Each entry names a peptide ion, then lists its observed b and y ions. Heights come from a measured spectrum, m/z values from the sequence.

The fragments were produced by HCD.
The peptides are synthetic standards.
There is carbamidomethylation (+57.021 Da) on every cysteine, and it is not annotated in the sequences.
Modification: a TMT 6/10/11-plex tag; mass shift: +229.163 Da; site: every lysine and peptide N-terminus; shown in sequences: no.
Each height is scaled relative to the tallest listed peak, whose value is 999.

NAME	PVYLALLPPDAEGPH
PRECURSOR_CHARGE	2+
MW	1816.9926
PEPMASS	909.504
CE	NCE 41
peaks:
156.077:709 "y1"
253.130:370 "y2"
310.151:470 "y3"
327.223:30 "b1"
426.291:509 "b2"
439.194:70 "y4"
510.231:290 "y5"
589.355:629 "b3"
625.258:30 "y6"
702.439:619 "b4"
722.310:110 "y7"
773.476:999 "b5"
819.363:260 "y8"
886.560:420 "b6"
999.644:90 "b7"

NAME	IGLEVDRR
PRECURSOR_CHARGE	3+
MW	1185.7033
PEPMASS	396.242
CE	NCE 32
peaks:
166.114:999 "y2++"
175.119:310 "y1"
223.627:50 "y3++"
273.161:430 "y4++"
331.220:120 "y2"
337.683:30 "y5++"
343.254:90 "b1"
394.225:20 "y6++"
400.276:500 "b2"
422.735:140 "y7++"
446.247:30 "y3"
506.803:90 "b7++"
513.360:390 "b3"
545.315:30 "y4"
642.402:380 "b4"
674.358:20 "y5"
741.471:30 "b5"
844.464:30 "y7"
856.498:250 "b6"

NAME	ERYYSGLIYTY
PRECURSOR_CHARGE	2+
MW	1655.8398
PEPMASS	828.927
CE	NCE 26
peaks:
182.081:100 "y1"
283.129:350 "y2"
359.213:20 "b1"
446.192:110 "y3"
464.740:10 "b5++"
493.251:30 "b6++"
515.314:20 "b2"
549.793:300 "b7++"
559.276:10 "y4"
606.335:779 "b8++"
678.377:10 "b3"
687.866:999 "b9++"
729.382:170 "y6"
738.390:929 "b10++"
841.441:30 "b4"
928.473:20 "b5"
985.494:40 "b6"
1098.578:280 "b7"
1211.662:519 "b8"
1298.642:20 "y10"
1374.725:260 "b9"
1475.773:20 "b10"

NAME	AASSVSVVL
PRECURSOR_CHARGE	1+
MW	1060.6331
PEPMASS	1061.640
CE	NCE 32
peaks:
231.170:20 "y2"
301.207:230 "b1"
372.244:280 "b2"
459.276:270 "b3"
546.308:639 "b4"
645.377:649 "b5"
732.409:999 "b6"
831.477:639 "b7"
930.546:519 "b8"

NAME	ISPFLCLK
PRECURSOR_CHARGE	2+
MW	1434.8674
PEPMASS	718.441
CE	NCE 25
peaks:
343.254:649 "b1"
376.276:190 "y1"
430.286:480 "b2"
489.360:70 "y2"
503.801:70 "y6++"
547.318:150 "y7++"
649.390:150 "y3"
674.407:70 "b4"
762.474:70 "y4"
787.492:110 "b5"
947.522:110 "b6"
1006.596:659 "y6"
1060.606:170 "b7"
1093.628:999 "y7"

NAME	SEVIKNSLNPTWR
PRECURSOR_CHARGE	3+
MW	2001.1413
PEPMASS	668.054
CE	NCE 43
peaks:
175.119:999 "y1"
317.202:390 "b1"
361.198:250 "y2"
446.245:969 "b2"
462.246:60 "y3"
508.331:400 "b5++"
545.313:829 "b3"
559.299:450 "y4"
565.353:360 "b6++"
608.869:549 "b7++"
658.397:410 "b4"
665.411:230 "b8++"
672.883:100 "y9++"
673.342:160 "y5"
722.432:569 "b9++"
778.959:80 "y11++"
821.482:50 "b11++"
843.480:40 "y12++"
873.458:130 "y7"
914.522:100 "b12++"
987.501:170 "y8"

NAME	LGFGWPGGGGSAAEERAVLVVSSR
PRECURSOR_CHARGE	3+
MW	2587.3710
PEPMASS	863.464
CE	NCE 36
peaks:
175.119:210 "y1"
262.151:40 "y2"
343.254:250 "b1"
349.183:70 "y3"
400.276:150 "b2"
448.251:70 "y4"
493.809:150 "y9++"
547.344:190 "b3"
558.330:370 "y10++"
604.366:340 "b4"
622.852:10 "y11++"
658.370:20 "y12++"
660.404:110 "y6"
693.889:30 "y13++"
737.405:20 "y14++"
759.472:70 "y7"
765.915:20 "y15++"
790.445:579 "b5"
794.426:30 "y16++"
822.937:40 "y17++"
830.509:150 "y8"
851.448:100 "y18++"
879.942:60 "b16++"
887.498:10 "b6"
899.974:999 "y19++"
915.460:30 "b17++"
944.519:40 "b7"
964.994:90 "b18++"
986.611:30 "y9"
993.014:120 "y20++"
1001.541:40 "b8"
1021.524:440 "y21++"
1058.562:20 "b9"
1071.071:170 "b20++"
1095.059:140 "y22++"
1115.583:60 "b10"
1120.605:90 "b21++"
1123.569:480 "y23++"
1164.121:50 "b22++"
1202.616:50 "b11"
1207.637:140 "b23++"
1273.653:40 "b12"
1344.690:30 "b13"
1473.732:70 "b14"
1602.775:30 "b15"
1798.941:10 "y19"